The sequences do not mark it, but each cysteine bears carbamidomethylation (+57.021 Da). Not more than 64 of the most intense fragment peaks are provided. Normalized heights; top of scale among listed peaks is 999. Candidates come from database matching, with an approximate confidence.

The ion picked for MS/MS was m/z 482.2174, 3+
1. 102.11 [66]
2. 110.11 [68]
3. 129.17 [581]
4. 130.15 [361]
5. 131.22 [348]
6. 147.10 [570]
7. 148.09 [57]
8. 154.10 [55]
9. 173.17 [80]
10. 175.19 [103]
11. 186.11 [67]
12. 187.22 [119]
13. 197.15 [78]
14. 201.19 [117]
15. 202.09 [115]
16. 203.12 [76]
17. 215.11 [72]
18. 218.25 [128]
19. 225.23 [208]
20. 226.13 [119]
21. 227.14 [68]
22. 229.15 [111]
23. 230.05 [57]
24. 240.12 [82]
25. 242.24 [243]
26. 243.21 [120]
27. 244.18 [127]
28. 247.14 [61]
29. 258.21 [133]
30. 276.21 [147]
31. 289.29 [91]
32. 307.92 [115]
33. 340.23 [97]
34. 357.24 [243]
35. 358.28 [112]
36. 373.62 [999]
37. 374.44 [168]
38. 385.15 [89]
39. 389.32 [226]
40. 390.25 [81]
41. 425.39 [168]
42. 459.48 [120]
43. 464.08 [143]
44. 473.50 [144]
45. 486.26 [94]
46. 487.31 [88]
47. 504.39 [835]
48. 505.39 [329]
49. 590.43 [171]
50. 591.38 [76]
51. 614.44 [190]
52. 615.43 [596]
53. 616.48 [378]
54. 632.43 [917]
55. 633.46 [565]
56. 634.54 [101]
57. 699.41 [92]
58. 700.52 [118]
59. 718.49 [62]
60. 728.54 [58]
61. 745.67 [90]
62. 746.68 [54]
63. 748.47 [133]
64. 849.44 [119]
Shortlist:
  EEMNEDHSTPKK (prob. 45%)
  EMENM(+15.99)YIEELK (prob. 5%)
The evidence is split between these peptides.
Precursor neutral mass: 1443.630 Da
Annotated peaks (best match): imm(H) = 110.11, y1 = 147.10, y4 = 473.50, b4 = 504.39, b4 isotope = 505.39, b5-H2O = 615.43, b6 = 748.47

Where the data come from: Organism(s): Homo sapiens. The digest was prepared with trypsin. Recorded on Orbitrap Fusion Lumos. MS2 resolution: low (0.5 m/z tolerance).